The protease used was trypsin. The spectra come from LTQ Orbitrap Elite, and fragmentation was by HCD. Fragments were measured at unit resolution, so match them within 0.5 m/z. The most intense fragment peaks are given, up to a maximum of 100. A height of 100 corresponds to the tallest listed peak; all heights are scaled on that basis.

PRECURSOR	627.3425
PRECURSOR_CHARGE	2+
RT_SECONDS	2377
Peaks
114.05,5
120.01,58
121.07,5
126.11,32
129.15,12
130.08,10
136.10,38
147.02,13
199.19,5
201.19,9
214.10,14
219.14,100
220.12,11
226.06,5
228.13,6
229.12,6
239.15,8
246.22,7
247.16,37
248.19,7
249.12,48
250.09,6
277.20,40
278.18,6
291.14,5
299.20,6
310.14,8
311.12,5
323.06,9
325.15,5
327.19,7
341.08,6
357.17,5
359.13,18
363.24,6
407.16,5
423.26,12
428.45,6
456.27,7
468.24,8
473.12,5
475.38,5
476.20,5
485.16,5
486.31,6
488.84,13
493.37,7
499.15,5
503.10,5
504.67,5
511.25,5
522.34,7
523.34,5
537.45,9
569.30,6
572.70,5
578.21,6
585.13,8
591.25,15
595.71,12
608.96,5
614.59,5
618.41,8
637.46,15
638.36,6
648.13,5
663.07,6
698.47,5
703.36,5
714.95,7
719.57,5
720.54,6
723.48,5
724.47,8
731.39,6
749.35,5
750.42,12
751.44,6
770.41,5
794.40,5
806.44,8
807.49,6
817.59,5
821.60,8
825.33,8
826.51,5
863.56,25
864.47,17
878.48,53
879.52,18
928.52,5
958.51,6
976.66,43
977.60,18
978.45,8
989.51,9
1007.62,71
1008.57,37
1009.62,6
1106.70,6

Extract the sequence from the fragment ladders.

The precursor has m/z 627.3425 and charge 2+, which gives a neutral mass of 1252.670 Da.

Starting from water plus a proton (19.018), the y series reads from the C-terminus:
y1 147.02: +128.00 = K/Q
y2 310.14: +163.12 = Y
y3 423.26: +113.12 = L/I
y4 522.34: +99.08 = V
y5 637.46: +115.12 = D
y6 750.42: +112.96 = L/I
y(n) 878.48: +128.06 = a gap that may be K/Q, or A + G (this step gives no order)
y(n) 1007.62: +129.14 = E
y(n) 1106.70: +99.08 = V
Spacing between the final y ion and MH+: 146.98 = F

Combined: FVE<gap 128.06>LDVLY(K/Q). These steps give only the mass of each gap. I and L are not distinguished.

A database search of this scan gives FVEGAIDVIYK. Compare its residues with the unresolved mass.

GA weighs 128.059, for the gap of 128.06.
Its calculated mass is 1252.670 Da, and the precursor gives 1252.670.

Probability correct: 99%
Assignments: 129.15 (y1-H2O); 136.10 (immonium Y); 147.02 (y1); 219.14 (a2); 229.12 (b2-H2O); 247.16 (b2); 310.14 (y2); 359.13 (b3-NH3); 423.26 (y3); 486.31 (b5-H2O); 522.34 (y4); 618.41 (precursor-H2O²⁺); 637.46 (y5); 638.36 (y5+i); 750.42 (y6); 751.44 (y6+i); 878.48 (y8); 879.52 (y8+i); 989.51 (y9-H2O); 1007.62 (y9); 1008.57 (y9+i); 1106.70 (y10)